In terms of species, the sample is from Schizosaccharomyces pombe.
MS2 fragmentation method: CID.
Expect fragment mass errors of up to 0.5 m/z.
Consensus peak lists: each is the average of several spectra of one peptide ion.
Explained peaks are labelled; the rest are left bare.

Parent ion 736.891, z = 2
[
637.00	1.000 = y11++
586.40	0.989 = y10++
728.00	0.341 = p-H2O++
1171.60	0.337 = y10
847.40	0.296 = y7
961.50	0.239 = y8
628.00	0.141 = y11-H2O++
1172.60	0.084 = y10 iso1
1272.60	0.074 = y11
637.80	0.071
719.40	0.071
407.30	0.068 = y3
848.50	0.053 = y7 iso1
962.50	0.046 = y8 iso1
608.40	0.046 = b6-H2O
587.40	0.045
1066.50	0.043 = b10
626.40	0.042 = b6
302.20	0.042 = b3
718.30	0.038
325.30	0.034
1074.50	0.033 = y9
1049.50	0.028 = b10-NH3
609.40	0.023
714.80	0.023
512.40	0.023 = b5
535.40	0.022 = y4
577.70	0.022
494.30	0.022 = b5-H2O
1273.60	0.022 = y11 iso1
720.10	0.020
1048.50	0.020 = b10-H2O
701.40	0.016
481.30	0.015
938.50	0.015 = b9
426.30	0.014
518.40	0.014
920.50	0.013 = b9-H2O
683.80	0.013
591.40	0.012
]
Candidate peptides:
  TVTPINPTNQPYK: 99%
PTMs: none
Molecular formula: C66H105N17O21
Monoisotopic mass: 1471.7671 Da
Explained intensity: 90%
Protein's organism: Schizosaccharomyces pombe